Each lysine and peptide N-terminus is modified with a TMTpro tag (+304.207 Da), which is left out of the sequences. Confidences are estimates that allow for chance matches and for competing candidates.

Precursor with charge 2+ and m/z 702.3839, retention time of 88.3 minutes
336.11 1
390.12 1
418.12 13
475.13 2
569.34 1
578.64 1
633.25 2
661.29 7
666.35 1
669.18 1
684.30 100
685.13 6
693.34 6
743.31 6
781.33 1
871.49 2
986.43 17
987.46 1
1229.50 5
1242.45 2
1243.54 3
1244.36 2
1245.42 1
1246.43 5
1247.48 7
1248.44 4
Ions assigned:
* 418.12 = y3 +QDR
* 743.31 = y6 +PLD
* 661.29 = b3 +LGW
* 871.49 = b5 +PL
* 1229.50 = b8 +DQD
* 633.25 = a3
* 986.43 = b6 or y8
* 693.34 = precursor-H2O 2+
Best match: LGWPLDQDR (0.99)
PTMs: only the fixed ones | Theoretical neutral mass: 1402.7530 Da | Precursor mass error: +0.2 ppm | Backbone bonds with an ion: 4 of 8 | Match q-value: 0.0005 | Protein: PHD finger protein 20 (PHF20, Q9BVI0) | Residues: 883-891 | Species: Homo sapiens | Residues whose order the peaks leave open: L1-W3, P4-L5, Q7-D8

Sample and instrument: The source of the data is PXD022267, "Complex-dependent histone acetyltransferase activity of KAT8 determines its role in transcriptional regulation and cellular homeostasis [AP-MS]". Biological source: Homo sapiens. Conditions of this sample: strain: THP-1; material: cells, anti-FLAG immunoprecipitate; treatment: anti-FLAG pull-down; mixed bait: parental, FLAG-KANSL2, FLAG-KANSL3, FLAG-KAT8. For digestion, trypsin was used. Fragmentation: CID; instrument: Orbitrap Fusion Lumos. The fragment scans are low resolution (about ±0.5 m/z).